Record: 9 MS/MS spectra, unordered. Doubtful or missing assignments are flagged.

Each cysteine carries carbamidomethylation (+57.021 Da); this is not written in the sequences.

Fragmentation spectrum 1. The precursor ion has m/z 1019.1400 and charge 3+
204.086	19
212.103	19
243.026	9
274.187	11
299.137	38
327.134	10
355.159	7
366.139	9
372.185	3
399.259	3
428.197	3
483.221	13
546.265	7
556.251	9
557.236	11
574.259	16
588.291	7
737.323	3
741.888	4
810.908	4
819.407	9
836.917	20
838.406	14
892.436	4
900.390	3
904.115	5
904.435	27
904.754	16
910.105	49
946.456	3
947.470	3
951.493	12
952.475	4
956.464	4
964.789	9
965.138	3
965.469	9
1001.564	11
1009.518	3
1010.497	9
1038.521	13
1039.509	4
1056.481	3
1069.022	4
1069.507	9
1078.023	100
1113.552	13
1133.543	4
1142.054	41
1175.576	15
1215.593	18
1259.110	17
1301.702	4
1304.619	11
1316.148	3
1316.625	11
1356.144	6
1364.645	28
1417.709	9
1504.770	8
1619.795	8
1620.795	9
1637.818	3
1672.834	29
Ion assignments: y2 +VR at 274.19; y7 at 838.41; y8 +I at 951.49; y9 +S at 1038.52; y10 +H at 1175.58; y10^2+ at 588.29; y11 +E at 1304.62; y12 +L at 1417.71; y15 +PSA at 1672.83; y15^2+ at 836.92; y19^2+ at 1078.02; y20^2+ +A at 1113.55; y21^2+ +G at 1142.05; y22^2+ +F at 1215.59; y23^2+ +S at 1259.11; y24^2+ +N at 1316.15; y25^2+ +P at 1364.65; y25^3+ at 910.11; b2 +YY at 327.13; b8 at 900.39; y16-NH3^2+ at 892.44; y17-NH3^2+ at 956.46; y19-H2O^2+ at 1069.02; y19-NH3^2+ at 1069.51; y21-NH3^2+ at 1133.54; y25-NH3^2+ at 1356.14; a2 at 299.14; PN internal at 212.10; PEQ internal at 355.16; PEQQ internal at 483.22; PNSFGA internal at 574.26
Shortlist:
- YYPNSFGAPEQQPSALEHSIQYSGEVR picked at isotope +1 - 0.75
- YYPN[Deamidated]SFGAPEQQPSALEHSIQYSGEVR - 0.10
The 1 Da shift has two readings: isotope or deamidation.

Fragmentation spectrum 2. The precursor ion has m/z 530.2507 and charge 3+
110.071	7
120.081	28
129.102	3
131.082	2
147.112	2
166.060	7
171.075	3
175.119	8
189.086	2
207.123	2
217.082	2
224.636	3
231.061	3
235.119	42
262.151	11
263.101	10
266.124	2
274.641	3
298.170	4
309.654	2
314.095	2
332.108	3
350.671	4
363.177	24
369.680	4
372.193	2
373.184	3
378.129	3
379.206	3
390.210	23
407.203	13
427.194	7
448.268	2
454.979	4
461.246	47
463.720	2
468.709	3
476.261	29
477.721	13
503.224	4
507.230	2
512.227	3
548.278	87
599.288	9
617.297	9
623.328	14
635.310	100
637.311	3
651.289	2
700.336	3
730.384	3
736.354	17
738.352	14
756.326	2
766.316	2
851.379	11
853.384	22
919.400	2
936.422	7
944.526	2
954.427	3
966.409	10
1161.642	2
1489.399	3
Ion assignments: y1 +R at 175.12; y2 +S at 262.15; y3 +Q at 390.21; y4 +A at 461.25; y5 +S at 548.28; y5^2+ at 274.64; y6 +S at 635.31; y7 +T at 736.35; y8 +D at 851.38; y9 +D at 966.41; b2 +PH at 235.12; b3 +Q at 363.18; b4 +L at 476.26; b5 +F at 623.33; b6 +D at 738.35; b6^2+ at 369.68; b7 +D at 853.38; b7^2+ at 427.19; b8 +T at 954.43; b8^2+ at 477.72; y3-H2O at 372.19; y3-NH3 at 373.18; y6-H2O at 617.30; b8-H2O at 936.42; b8-H2O^2+ at 468.71; b9-H2O^2+ at 512.23; a2 at 207.12; a4 at 448.27; TS-H2O internal at 171.08; TS internal at 189.09; DT internal at 217.08; DD internal at 231.06; FD internal at 263.10; HQ internal at 266.12; DDT-H2O internal at 314.10; DDT internal at 332.11; FDD internal at 378.13; HQL internal at 379.21; Imm-H at 110.07; Imm-F at 120.08
Shortlist:
- PHQLFDDTSSAQSR - 0.99
Chemical formula: C66H101N21O25

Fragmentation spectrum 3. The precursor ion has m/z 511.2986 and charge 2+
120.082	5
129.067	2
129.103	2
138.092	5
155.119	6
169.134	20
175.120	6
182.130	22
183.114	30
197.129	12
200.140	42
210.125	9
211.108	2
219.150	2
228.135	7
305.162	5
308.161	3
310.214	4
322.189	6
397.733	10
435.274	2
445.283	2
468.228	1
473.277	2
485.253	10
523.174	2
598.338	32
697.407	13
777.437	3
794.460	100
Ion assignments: y1 +R at 175.12; y2 +F at 322.19; y3 +Y at 485.25; y4 +L at 598.34; y5 +V at 697.41; y6 +P at 794.46; y6^2+ at 397.73; b2 +QV at 228.14; y2-NH3 at 305.16; y3-NH3 at 468.23; y6-NH3 at 777.44; b2-H2O at 210.13; b2-NH3 at 211.11; b3-NH3 at 308.16; a2 at 200.14; VP-CO internal at 169.13; VP internal at 197.13; PVL internal at 310.21; PVLY internal at 473.28; Imm-F at 120.08
Shortlist:
- QVPVLYFR - 0.99
Chemical formula: C50H76N12O11

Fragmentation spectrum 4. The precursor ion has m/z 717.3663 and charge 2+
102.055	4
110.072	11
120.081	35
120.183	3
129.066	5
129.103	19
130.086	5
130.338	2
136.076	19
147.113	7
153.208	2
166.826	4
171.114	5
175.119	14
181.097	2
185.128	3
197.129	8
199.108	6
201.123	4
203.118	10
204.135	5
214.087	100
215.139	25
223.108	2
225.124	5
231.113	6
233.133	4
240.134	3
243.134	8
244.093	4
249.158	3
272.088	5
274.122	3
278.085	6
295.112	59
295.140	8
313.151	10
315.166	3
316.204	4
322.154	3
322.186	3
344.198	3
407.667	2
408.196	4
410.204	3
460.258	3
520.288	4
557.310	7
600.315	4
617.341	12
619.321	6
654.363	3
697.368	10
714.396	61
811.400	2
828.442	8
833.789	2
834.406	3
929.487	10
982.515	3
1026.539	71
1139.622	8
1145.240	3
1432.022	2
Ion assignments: y1 +R at 175.12; y2 +F at 322.19; y4 +PT at 520.29; y5 +P at 617.34; y6 +P at 714.40; y7 +N at 828.44; y8 +T at 929.49; y9 +P at 1026.54; y10 +I at 1139.62; b2 +FM[Oxidation] at 295.11; b3 +I at 408.20; y5-NH3 at 600.32; y6-NH3 at 697.37; b2-CH4SO at 231.11; b3-CH4SO at 344.20; PT-CO internal at 171.11; PT-H2O internal at 181.10; PT internal at 199.11; PTN-H2O internal at 295.14; PTN internal at 313.15; PTNP internal at 410.20; Imm-F at 120.08
Shortlist:
- FM[Oxidation]IPTNPPPTFR - 0.99
Chemical formula: C67H100N16O17S

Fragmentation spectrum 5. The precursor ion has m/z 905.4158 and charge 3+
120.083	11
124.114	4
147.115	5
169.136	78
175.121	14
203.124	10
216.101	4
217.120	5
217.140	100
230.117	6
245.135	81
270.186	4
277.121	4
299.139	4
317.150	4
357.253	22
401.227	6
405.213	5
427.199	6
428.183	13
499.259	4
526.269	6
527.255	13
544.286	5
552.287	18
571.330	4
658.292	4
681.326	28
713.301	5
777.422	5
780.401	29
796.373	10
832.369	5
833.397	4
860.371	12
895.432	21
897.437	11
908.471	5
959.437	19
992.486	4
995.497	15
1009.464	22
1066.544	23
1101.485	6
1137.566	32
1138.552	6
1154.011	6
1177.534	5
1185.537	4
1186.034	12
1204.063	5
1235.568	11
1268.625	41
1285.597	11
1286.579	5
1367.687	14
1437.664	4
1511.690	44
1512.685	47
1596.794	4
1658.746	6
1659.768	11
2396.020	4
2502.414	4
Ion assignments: y1 +R at 175.12; y3 +TE at 405.21; y4 +F at 552.29; y5 +E at 681.33; y6 +V at 780.40; y7 +D at 895.43; y8 +N at 1009.46; y10 +FE at 1285.60; y12 +PE at 1511.69; y13 +F at 1658.75; y19^2+ at 1186.03; y20^2+ +V at 1235.57; b2 +LM at 245.14; b4 +VG at 401.23; y19-NH3^2+ at 1177.53; b10-H2O at 1185.54; b16-NH3^2+ at 959.44; a2 at 217.14; VGI internal at 270.19; EF internal at 277.12; Imm-F at 120.08; y12 isotope at 1512.69
Shortlist:
- LMVGIEM[Oxidation]EHFPEFENDVEFTER - 0.99
Chemical formula: C120H176N28O40S2

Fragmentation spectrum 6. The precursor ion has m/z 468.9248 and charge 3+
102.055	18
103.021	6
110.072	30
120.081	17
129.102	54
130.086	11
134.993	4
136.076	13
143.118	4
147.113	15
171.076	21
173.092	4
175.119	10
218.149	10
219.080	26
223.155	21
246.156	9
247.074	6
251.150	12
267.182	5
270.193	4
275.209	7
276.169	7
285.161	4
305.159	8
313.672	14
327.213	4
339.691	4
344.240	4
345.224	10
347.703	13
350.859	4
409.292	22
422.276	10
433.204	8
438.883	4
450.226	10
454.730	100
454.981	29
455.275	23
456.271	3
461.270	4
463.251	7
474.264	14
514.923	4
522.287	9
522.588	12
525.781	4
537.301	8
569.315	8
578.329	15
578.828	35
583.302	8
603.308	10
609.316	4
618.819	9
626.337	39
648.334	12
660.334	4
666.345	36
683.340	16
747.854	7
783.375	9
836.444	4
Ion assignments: y1 +K at 147.11; y2 +K at 275.21; y3 +F at 422.28; y4 +D at 537.30; y5 +E at 666.35; y7 +GI at 836.44; b2 +RL at 270.19; b3 +G at 327.21; b4 +Q at 455.28; b5 +N at 569.32; b5^2+ at 285.16; b6 +G at 626.34; b6^2+ at 313.67; y1-H2O at 129.10; y1-NH3 at 130.09; y5-H2O at 648.33; b6-NH3 at 609.32; b6-NH3^2+ at 305.16; prec-NH3^3+ at 463.25; Imm-E at 102.06; Imm-F at 120.08
Shortlist:
- RLGQNGIEDFKK - 0.99
Chemical formula: C61H101N19O19

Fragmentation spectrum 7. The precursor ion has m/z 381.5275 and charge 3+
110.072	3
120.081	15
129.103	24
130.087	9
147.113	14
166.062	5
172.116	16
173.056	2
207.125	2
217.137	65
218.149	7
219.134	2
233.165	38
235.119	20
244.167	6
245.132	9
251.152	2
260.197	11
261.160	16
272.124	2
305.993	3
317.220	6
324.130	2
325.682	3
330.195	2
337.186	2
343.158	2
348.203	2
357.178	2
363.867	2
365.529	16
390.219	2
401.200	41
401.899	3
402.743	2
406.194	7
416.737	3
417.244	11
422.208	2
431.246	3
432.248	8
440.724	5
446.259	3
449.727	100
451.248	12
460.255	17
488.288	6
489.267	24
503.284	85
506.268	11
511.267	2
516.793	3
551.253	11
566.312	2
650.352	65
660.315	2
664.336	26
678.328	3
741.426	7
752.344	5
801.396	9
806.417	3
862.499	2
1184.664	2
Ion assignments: y1 +K at 147.11; y4 +SGM at 422.21; y5 +E at 551.25; y6 +L at 664.34; y7 +H at 801.40; y7^2+ at 401.20; y8^2+ +P at 449.73; y9^2+ +I at 506.27; b2 +MI at 245.13; y1-H2O at 129.10; y1-NH3 at 130.09; y8-H2O^2+ at 440.72; a2 at 217.14; IPH internal at 348.20; Imm-H at 110.07
Shortlist:
- MIPHLESGMK - 0.99
Chemical formula: C49H83N13O14S2

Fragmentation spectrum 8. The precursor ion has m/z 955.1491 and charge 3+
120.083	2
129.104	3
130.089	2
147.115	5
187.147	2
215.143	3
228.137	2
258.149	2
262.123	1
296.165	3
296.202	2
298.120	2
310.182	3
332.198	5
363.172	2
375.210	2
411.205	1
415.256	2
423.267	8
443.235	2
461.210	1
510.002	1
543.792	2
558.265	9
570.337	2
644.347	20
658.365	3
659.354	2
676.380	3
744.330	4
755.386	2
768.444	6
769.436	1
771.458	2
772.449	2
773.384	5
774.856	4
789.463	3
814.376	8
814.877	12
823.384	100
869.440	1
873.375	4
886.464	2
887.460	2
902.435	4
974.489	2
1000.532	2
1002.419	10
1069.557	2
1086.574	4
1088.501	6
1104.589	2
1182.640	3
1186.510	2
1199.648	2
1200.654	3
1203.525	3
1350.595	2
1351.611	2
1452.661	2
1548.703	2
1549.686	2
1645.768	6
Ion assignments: y1 +K at 147.12; y3 +GQ at 332.20; y1-NH3 at 130.09; y2-NH3 at 258.15
Shortlist:
- [Acetyl]-QMAEGIDIGEMPSYDLVLSKPSKGQK - 0.45
- QTGAGRDNSSRFSLNGGANIEAIIASEK - 0.15
- something else - 0.40
More than one peptide fits the precursor and some of the fragments.

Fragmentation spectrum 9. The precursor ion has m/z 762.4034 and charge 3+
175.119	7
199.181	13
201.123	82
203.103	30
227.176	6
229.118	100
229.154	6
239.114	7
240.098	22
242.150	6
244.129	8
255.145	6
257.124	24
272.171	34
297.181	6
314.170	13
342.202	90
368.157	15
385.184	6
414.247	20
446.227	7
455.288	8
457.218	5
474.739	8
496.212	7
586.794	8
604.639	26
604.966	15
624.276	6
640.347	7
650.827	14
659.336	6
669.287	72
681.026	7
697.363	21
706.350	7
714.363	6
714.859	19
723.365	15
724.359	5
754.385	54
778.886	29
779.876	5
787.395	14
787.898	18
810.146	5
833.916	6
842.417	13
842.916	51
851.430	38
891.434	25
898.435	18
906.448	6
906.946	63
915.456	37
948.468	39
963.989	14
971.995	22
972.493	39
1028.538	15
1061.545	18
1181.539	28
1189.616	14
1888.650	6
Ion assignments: y1 +R at 175.12; y2 +P at 272.17; y4 +AA at 414.25; y6 +PE at 640.35; y7 +G at 697.36; y8 +G at 754.39; y9 +H at 891.43; y9^2+ at 446.23; y10 +G at 948.47; y10^2+ at 474.74; y11 +L at 1061.55; y12 +Q at 1189.62; y13^2+ +Q at 659.34; y14^2+ +Q at 723.37; y15^2+ +Q at 787.40; b2 +KD at 244.13; b18^2+ at 972.00; y2-NH3 at 255.15; y12-NH3^2+ at 586.79; y13-NH3^2+ at 650.83; y14-H2O^2+ at 714.36; y14-NH3^2+ at 714.86; y15-NH3^2+ at 778.89; y16-H2O^2+ at 842.92; DIL internal at 342.20; QQQ internal at 385.18; DILL internal at 455.29; y15^2+ isotope at 787.90; b18^2+ isotope at 972.49
Shortlist:
- KDILLQ[Deamidated]QQQQLGHGGPEAAPR - 0.45
- KDILLQQQQQLGHGGPEAAPR picked at isotope +1 - 0.40
- KDILLQQ[Deamidated]QQQLGHGGPEAAPR - 0.15

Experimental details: The material is from Homo sapiens. Spectra were acquired by HCD fragmentation.